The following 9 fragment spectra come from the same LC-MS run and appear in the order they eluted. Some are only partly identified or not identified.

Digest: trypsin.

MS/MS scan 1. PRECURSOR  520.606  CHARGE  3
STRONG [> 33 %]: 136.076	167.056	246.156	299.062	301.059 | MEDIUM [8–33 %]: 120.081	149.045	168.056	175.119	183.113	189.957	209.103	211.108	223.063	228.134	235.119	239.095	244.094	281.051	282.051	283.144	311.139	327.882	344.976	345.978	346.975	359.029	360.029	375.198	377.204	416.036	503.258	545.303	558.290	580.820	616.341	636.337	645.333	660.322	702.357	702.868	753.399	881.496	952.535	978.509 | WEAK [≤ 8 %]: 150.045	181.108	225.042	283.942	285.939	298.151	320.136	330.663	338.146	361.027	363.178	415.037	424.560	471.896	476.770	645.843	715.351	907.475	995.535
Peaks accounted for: none made
Peptide call: no peptide assigned

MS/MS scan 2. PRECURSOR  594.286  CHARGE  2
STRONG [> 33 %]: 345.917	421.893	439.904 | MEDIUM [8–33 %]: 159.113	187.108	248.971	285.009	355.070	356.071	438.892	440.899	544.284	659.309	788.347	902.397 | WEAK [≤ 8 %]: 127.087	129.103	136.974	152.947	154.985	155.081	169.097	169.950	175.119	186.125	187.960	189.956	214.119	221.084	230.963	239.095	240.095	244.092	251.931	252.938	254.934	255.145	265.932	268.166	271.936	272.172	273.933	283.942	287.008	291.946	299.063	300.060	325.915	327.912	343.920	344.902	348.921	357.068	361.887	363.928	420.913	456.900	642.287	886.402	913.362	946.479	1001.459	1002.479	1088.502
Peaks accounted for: y1 = 175.12 | y2 = 272.17 | y5 = 544.28 | y6 = 659.31 | y7 = 788.35 | y8 = 902.40 | y9 = 1001.46 | y10 = 1088.50 | b2 = 187.11 | y2-NH3 = 255.15 | y6-NH3 = 642.29 | b2-H2O = 169.10 | b3-H2O = 268.17 | a2 = 159.11
Peptide call: VSVNEN(+0.98)GNTPR
Confidence: confident, 99%
Mods: deamidation on N6
Chemical formula: C47H78N16O20
Bonds covered: 8 of 10
Species: Salpingoeca rosetta

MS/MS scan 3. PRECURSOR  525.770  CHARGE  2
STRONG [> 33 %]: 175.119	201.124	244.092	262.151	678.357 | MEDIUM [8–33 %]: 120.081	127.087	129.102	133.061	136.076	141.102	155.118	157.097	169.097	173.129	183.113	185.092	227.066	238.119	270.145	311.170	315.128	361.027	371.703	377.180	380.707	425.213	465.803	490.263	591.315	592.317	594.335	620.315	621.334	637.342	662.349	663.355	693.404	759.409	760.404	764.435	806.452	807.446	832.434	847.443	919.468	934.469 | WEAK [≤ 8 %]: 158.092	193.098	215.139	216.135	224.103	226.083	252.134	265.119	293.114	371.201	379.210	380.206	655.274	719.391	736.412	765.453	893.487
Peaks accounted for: y1 = 175.12 | y3 = 379.21 | y5 = 637.34 | y6 = 736.41 | y7 = 807.45 | b2 = 244.09 | b3 = 315.13 | y1-NH3 = 158.09 | y5-NH3 = 620.32 | y6-NH3 = 719.39 | b2-H2O = 226.08 | b2-NH3 = 227.07 | imm F = 120.08
Peptide call: DQAVSK(+43.01)FGR
Confidence: fairly confident, 90%
Mods: carbamylation on K6
Chemical formula: C44H71N15O15
Bonds covered: 5 of 8
Species: Salpingoeca rosetta

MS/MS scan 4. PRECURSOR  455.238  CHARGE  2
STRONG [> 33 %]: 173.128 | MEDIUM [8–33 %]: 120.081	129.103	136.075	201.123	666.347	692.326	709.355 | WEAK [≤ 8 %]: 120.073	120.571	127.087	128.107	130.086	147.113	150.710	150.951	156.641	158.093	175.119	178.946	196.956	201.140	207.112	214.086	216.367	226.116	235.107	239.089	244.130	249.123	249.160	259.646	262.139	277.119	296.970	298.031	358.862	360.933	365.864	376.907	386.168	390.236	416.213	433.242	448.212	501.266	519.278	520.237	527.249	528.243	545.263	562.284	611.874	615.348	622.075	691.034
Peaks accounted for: y1 = 147.11 | y2 = 262.14 | y3 = 390.24 | y4 = 519.28 | y5 = 666.35 | b2 = 244.13 | b4 = 520.24 | y1-H2O = 129.10 | y1-NH3 = 130.09 | y4-H2O = 501.27 | b2-H2O = 226.12 | imm F = 120.08
Peptide call: (+43.01)-SLFEKDK
Confidence: tentative, 40%
Alternative assignments: SLFEK(+43.01)DK, doubtful, 30%
Same sequence; the site is what is uncertain.

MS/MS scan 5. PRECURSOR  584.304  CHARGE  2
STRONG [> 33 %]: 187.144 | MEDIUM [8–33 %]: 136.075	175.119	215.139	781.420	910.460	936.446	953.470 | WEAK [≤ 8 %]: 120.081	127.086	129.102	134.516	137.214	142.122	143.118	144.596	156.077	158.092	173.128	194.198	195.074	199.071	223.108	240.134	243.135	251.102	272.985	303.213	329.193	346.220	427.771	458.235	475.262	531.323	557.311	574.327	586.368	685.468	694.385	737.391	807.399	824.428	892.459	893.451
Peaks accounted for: y1 = 175.12 | y2 = 346.22 | y3 = 475.26 | y4 = 574.33 | y5 = 737.39 | y6 = 824.43 | y7 = 953.47 | b2 = 215.14 | y1-NH3 = 158.09 | y2-NH3 = 329.19 | y3-NH3 = 458.24 | y6-NH3 = 807.40 | y7-NH3 = 936.45 | a2 = 187.14 | SY-CO internal = 223.11 | IE internal = 243.14 | SY internal = 251.10 | imm Y = 136.08
Peptide call: TIESYVEK(+43.01)R
Confidence: fairly confident, 90%
Mods: carbamylation on K8
Chemical formula: C50H82N14O18
Bonds covered: 7 of 8
Species: Salpingoeca rosetta

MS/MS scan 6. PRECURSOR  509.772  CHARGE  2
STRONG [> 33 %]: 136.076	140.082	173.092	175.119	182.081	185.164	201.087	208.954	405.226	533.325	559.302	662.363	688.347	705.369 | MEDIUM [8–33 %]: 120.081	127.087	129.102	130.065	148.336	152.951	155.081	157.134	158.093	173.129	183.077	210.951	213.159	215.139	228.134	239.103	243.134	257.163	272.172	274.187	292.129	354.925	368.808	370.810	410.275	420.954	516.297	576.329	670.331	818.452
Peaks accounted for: y1 = 175.12 | y2 = 274.19 | y3 = 405.23 | y4 = 576.33 | y5 = 705.37 | y6 = 818.45 | b2 = 201.09 | y1-NH3 = 158.09 | y2-NH3 = 257.16 | y4-NH3 = 559.30 | y5-NH3 = 688.35 | b2-H2O = 183.08 | a2 = 173.09 | LE-CO internal = 215.14 | LE internal = 243.13
Peptide call: EALEK(+43.01)MVR
Confidence: fairly confident, 85%
Mods: carbamylation on K5
Chemical formula: C42H75N13O14S
Bonds covered: 6 of 7
Species: Salpingoeca rosetta

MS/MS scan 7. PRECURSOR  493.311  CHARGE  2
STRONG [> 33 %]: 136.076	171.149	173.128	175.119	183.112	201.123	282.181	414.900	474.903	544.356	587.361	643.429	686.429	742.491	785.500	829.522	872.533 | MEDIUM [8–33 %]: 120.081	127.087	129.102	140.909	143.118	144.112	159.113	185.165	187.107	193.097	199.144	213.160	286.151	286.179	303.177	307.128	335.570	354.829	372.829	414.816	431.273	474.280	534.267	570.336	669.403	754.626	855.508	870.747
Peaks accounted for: y1 = 175.12 | y2 = 303.18 | y3 = 474.28 | y4 = 587.36 | y5 = 686.43 | y6 = 785.50 | y7 = 872.53 | b2 = 201.12 | y2-NH3 = 286.15 | y4-NH3 = 570.34 | y5-NH3 = 669.40 | y7-NH3 = 855.51 | b2-H2O = 183.11 | b3-H2O = 282.18 | a2 = 173.13 | SV-CO internal = 159.11 | VV-CO internal = 171.15 | VL-CO internal = 185.17 | SV internal = 187.11 | VV internal = 199.14 | VL internal = 213.16
Peptide call: ISVVLK(+43.01)QR
Confidence: fairly confident, 90%
Mods: carbamylation on K6
Chemical formula: C43H80N14O12
Bonds covered: 7 of 7
Species: Salpingoeca rosetta

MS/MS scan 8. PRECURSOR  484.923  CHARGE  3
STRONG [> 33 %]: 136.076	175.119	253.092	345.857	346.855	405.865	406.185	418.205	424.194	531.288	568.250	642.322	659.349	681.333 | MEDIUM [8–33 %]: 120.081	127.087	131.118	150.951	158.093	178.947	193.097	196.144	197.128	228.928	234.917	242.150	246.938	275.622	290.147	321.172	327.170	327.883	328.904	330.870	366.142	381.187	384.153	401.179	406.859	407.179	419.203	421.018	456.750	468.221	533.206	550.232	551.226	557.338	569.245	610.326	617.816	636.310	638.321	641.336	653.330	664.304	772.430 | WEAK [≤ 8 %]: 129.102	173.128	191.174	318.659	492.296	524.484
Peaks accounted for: y1 = 175.12 | y2 = 290.15 | y3 = 418.21 | y4 = 531.29 | y5 = 659.35 | y6 = 772.43 | b2 = 253.09 | b3 = 424.19 | b5 = 568.25 | b6 = 681.33 | y1-NH3 = 158.09 | y3-NH3 = 401.18 | y5-H2O = 641.34 | y5-NH3 = 642.32 | y5-H2O²⁺ = 321.17 | b3-H2O = 406.19 | b5-H2O = 550.23 | b5-NH3 = 551.23 | b5-H2O²⁺ = 275.62 | b6-NH3 = 664.30 | LQ internal = 242.15
Peptide call: DHK(+43.01)SGLLQIQDR
Confidence: fairly confident, 90%
Mods: carbamylation on K3
Chemical formula: C60H101N21O21
Bonds covered: 9 of 11
Species: Salpingoeca rosetta

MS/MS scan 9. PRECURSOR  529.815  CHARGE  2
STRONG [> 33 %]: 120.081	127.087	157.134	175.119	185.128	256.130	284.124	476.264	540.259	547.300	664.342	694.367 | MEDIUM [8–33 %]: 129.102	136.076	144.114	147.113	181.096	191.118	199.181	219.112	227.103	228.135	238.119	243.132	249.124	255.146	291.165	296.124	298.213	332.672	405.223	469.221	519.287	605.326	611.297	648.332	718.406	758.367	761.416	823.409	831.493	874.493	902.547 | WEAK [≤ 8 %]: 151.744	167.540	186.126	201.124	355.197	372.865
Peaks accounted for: y1 = 147.11 | y3 = 291.17 | y5 = 519.29 | y6 = 648.33 | y7 = 761.42 | y8 = 874.49 | b2 = 185.13 | b3 = 298.21 | y1-H2O = 129.10 | a2 = 157.13
Peptide call: IALLEGK(+43.01)GSK
Confidence: fairly confident, 90%
Mods: carbamylation on K7
Chemical formula: C46H83N13O15
Bonds covered: 6 of 9
Species: Salpingoeca rosetta